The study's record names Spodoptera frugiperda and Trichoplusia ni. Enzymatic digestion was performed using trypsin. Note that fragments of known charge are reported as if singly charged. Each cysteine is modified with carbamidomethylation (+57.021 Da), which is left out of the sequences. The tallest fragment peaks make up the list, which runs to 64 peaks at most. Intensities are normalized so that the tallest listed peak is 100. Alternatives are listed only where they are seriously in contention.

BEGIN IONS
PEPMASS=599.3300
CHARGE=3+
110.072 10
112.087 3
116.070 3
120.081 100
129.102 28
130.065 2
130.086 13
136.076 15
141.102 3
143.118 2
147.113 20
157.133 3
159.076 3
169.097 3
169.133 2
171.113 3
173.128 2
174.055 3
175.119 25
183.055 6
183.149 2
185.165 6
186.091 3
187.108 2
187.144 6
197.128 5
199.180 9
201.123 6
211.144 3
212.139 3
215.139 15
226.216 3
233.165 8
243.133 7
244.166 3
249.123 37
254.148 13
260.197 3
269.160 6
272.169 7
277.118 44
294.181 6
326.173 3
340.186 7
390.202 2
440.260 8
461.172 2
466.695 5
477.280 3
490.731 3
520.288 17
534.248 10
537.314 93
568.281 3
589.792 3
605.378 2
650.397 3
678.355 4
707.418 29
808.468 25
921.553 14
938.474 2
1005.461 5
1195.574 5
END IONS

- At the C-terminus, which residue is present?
  Arginine, symbol R.

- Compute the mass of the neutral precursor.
  Mass (neutral) 1794.968 Da, computed as (m/z − 1.00728) × 3.

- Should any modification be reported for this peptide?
  The answer is no.

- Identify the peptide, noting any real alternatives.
  NNLLGTFDLTGIPPAPR
Estimated probability: 0.99
Not ruled out: none in contention

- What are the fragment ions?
  immonium R-NH3 (112.087), immonium F (120.081), int. PA-CO (141.102), int. LG-CO (143.118), int. GT (159.076), int. PA (169.097), int. LG (171.113), y1 (175.119), int. IP-CO (183.149), int. LT-CO (187.144), int. LT-H2O (197.128), int. IP (211.144), int. LT (215.139), int. TF (249.123), y5^2 (269.160), y2 (272.169), y4 (440.260), y5-NH3 (520.288), y5 (537.314), y6 (650.397), y7 (707.418), y8 (808.468), y9 (921.553)